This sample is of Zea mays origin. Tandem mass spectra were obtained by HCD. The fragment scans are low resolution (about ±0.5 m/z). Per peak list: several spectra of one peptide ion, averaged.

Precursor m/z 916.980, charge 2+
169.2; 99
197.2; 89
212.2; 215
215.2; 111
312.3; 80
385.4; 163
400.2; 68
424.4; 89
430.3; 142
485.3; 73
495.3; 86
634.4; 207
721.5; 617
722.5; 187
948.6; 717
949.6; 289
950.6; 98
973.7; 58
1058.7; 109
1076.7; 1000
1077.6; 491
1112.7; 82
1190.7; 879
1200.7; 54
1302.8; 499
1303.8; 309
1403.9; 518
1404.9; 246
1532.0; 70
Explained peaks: y5 at 634.4, y6 +S at 721.5, y8 +NL at 948.6, y9 +Q at 1076.7, y11 +IL at 1302.8, y12 +T at 1403.9, y13 +Q at 1532.0, b4 at 430.3, b10 at 1112.7, y4-H2O at 485.3, y9-H2O at 1058.7, y6 iso1 at 722.5, y8 iso1 at 949.6, y9 iso1 at 1077.6, y11 iso1 at 1303.8, y12 iso1 at 1404.9
Peptide matches:
- SDVQTILQNLSMLSQR: 90%
Molecular formula: C76H133N23O27S | Calculated mass: 1831.9462 Da